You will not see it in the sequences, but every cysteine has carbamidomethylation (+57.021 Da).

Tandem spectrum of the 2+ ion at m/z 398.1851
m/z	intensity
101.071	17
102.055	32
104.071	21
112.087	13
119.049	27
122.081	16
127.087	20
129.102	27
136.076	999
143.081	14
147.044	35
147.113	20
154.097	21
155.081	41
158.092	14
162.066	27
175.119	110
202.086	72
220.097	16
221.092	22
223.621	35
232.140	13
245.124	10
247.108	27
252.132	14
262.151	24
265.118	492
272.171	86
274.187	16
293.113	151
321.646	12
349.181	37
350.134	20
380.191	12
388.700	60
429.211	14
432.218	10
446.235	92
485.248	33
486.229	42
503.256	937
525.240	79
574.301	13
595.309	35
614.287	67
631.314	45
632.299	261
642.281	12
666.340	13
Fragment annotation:
ion	m/z
y1+	175.119
y2+	262.151
y3+	349.181
y4+	446.235
y4++	223.621
y5+	503.256
y5++	252.132
y6+	632.299
b2+	293.113
b3+	350.134
y1-NH3+	158.092
y2-NH3+	245.124
y4-NH3+	429.211
y5-H2O+	485.248
y5-NH3+	486.229
y6-H2O+	614.287
a2+	265.118
int GP-CO	127.087
int GP	155.081
immonium E	102.055
immonium R-NH3	112.087
immonium Y	136.076
Match: YEGPSSR - 0.99
Elemental formula: C33H50N10O13
Monoisotopic mass: 794.3559 Da
Mass error: -0.3 ppm
Matched intensity: 82%
Species: Marchantia polymorpha
Precursor neutral mass: 794.356 Da
Residues whose order the peaks leave open: none

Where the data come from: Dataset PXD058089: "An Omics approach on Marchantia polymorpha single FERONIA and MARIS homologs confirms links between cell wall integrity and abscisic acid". Organism: Marchantia polymorpha. Cleavage enzyme: trypsin. Precursors were fragmented using HCD; instrument: Q Exactive Plus.